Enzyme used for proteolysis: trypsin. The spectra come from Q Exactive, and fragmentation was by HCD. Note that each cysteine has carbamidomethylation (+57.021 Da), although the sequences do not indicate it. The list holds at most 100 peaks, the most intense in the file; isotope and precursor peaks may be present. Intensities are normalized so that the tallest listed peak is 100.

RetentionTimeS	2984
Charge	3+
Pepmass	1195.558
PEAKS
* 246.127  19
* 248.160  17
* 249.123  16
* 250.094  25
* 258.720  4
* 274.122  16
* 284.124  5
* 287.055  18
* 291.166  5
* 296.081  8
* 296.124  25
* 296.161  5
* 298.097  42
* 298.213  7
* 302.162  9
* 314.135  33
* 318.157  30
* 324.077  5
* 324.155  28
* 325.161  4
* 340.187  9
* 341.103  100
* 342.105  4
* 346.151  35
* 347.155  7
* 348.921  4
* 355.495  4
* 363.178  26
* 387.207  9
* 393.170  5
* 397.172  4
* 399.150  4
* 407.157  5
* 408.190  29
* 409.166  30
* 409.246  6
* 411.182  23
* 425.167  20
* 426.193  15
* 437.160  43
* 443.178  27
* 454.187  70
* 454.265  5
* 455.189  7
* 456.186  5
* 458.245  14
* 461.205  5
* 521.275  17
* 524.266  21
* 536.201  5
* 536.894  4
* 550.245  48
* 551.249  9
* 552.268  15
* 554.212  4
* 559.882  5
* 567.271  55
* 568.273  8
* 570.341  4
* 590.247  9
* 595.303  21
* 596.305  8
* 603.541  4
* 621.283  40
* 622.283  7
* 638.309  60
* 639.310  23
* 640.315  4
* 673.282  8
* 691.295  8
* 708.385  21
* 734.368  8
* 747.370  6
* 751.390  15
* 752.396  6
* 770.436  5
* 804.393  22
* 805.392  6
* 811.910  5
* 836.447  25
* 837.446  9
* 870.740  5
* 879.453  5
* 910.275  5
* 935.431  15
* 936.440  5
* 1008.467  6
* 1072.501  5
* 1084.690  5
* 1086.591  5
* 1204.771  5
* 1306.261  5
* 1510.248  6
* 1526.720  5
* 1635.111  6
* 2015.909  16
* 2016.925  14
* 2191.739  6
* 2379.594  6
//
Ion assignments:
341.103,b2
454.187,b3
638.309,b5
567.271,b4
314.135,PDT internal
408.190,y3
324.155,PPE internal
443.178,PDTE internal
296.124,PDT-18 internal
639.310,b5 M+1
804.393,y7
248.160,y2
521.275,y4
2015.909,y18
935.431,y8
751.390,b6
426.193,a3
552.268,PPELD internal
458.245,CILA internal
2016.925,y18 M+1
387.207,CIL internal
590.247,PDTEF internal
340.187,PEL internal
691.295,PDTEFT internal
568.273,b4 M+1
455.189,b3 M+1
298.213,ILA internal
747.370,y6
1008.467,y18^2
752.396,b6 M+1
805.392,y7 M+1
284.124,GPE internal
879.453,b7
936.440,y8 M+1
1072.501,y9
296.161,TPP internal
342.105,b2 M+1
640.315,b5 M+2
325.161,PPE internal M+1
Peptide: [Carbamyl]-HCILAIQPDTEFTPPELDASSFHMGPELCTK
Confidence: 0.40
Neutral mass: 3583.652 Da